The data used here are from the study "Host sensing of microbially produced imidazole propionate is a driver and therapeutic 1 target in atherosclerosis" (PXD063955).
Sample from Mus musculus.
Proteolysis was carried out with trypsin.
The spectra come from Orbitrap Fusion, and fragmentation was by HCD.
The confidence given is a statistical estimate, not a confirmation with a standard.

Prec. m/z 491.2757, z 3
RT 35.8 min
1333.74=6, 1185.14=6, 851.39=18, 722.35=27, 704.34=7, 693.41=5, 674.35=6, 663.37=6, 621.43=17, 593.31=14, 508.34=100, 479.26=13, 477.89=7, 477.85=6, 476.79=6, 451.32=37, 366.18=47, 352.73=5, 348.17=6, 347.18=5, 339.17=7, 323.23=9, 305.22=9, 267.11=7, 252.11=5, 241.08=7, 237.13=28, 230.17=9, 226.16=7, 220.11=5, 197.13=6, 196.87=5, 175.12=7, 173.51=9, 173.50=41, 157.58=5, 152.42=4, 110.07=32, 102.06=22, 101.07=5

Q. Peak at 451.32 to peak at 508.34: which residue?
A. The gap equals 57.02 and corresponds to glycine (G), which has a residue mass of 57.02.

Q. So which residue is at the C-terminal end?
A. Lysine (K).

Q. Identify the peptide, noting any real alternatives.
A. VHELNEEIGK(+304.21) 99%

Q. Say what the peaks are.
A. y1 = 451.32 | y1++ = 226.16 | y2 = 508.34 | y3 = 621.43 | b2 = 237.13 | b3 = 366.18 | b4 = 479.26 | b5 = 593.31 | b6 = 722.35 | b7 = 851.39 | b3-H2O = 348.17 | b6-H2O = 704.34 | int(HE) = 267.11 | immonium E = 102.06 | immonium H = 110.07 | tag ion = 305.22

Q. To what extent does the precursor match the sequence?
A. Computed m/z 491.2740, giving +3.4 ppm error.

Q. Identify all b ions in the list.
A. b2, b3, b4, b5, b6 and b7.

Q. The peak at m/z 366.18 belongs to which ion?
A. The annotation at m/z 366.18 is b3, which stands for the first 3 residues (VHE), charge 1+.

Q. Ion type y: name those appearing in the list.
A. y1, y2 and y3.